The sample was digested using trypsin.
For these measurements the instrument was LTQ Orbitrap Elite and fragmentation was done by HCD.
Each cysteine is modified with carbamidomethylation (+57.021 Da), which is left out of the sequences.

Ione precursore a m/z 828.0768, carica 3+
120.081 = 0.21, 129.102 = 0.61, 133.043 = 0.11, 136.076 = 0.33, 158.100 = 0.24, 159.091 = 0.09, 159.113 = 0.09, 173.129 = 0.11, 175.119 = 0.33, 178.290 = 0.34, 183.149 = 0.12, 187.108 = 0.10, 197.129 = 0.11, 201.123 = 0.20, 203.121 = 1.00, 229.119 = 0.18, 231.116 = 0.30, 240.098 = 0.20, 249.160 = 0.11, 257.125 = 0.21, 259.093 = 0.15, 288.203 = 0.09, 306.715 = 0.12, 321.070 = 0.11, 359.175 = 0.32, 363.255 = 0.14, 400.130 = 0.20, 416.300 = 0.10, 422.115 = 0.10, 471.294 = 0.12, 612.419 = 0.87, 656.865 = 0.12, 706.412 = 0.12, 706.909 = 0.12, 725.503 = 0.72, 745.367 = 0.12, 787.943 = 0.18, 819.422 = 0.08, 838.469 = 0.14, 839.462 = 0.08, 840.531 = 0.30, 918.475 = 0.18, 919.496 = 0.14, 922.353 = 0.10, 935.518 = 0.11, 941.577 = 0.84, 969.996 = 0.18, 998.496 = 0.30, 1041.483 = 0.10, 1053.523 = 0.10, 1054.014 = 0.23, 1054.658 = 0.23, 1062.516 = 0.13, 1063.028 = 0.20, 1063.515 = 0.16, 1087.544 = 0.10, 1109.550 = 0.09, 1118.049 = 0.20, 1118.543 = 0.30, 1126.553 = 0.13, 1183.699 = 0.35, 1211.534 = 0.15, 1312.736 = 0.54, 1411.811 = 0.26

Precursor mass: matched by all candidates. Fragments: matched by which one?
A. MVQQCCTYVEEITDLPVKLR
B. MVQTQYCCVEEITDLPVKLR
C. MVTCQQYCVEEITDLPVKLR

(A)

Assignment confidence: 99%
Marked peaks: 175.119 y1 +R, 288.203 y2 +L, 416.300 y3 +K, 612.419 y5 +PV, 306.715 y5²⁺, 725.503 y6 +L, 363.255 y6²⁺, 840.531 y7 +D, 941.577 y8 +T, 471.294 y8²⁺, 1054.658 y9 +I, 1183.699 y10 +E, 1312.736 y11 +E, 1411.811 y12 +V, 706.412 y12²⁺, 787.943 y13²⁺ +Y, 838.469 y14²⁺ +T, 918.475 y15²⁺ +C, 998.496 y16²⁺ +C, 1062.516 y17²⁺ +Q, 1126.553 y18²⁺ +Q, 231.116 b2 +MV, 359.175 b3 +Q, 1053.523 y17-H2O²⁺, 1054.014 y17-NH3²⁺, 1118.049 y18-NH3²⁺, 203.121 a2, 197.129 internal PV, 201.123 internal VE-CO, 229.119 internal VE, 257.125 internal QQ, 259.093 internal EE, 321.070 internal CC, 422.115 internal CCT, 133.043 Imm-C(cam), 136.076 Imm-Y, 706.909 y12²⁺+i, 1118.543 y18-NH3²⁺+i